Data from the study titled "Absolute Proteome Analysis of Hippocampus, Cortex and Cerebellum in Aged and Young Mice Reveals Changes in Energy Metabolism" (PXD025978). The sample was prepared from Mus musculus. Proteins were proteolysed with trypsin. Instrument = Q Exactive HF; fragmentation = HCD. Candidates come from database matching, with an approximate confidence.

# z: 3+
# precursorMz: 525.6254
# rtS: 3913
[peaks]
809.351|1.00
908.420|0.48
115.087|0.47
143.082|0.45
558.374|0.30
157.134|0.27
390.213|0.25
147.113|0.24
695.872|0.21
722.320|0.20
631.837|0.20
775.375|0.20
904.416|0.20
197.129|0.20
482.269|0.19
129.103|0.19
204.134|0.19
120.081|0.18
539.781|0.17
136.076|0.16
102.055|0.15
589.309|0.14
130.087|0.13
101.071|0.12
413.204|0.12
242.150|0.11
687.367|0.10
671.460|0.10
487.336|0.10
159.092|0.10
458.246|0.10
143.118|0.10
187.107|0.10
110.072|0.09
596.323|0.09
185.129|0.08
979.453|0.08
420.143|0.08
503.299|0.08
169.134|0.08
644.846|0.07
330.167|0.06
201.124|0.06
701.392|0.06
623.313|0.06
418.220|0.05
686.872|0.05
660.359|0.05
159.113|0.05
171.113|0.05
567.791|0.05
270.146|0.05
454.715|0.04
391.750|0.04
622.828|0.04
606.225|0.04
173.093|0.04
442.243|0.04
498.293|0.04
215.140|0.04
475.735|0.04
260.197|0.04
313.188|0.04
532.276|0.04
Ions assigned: 558.37 = y5 | 147.11 = y1 | 775.38 = b7 | 904.42 = b8 | 129.10 = y1-H2O | 120.08 = F immonium | 102.06 = E immonium | 589.31 = b5 | 130.09 = y1-NH3 | 671.46 = y6 | 487.34 = y4 | 391.75 = y7-H2O(2+) | 442.24 = b4 | 260.20 = y2
Possible identities:
  RPTSFADELAARIK (very high)
Molecular formula: C69H115N21O21; Monoisotopic mass: 1573.8576 Da; Explained intensity: 23%; Cleavages seen: 8 of 13; Source protein: WASH complex subunit 2 (Washc2, Q6PGL7); Position in protein: 281-294; Precursor neutral mass: 1573.854 Da; Order not fixed by the main ion series: R1-S4, A6-D7, A11-R12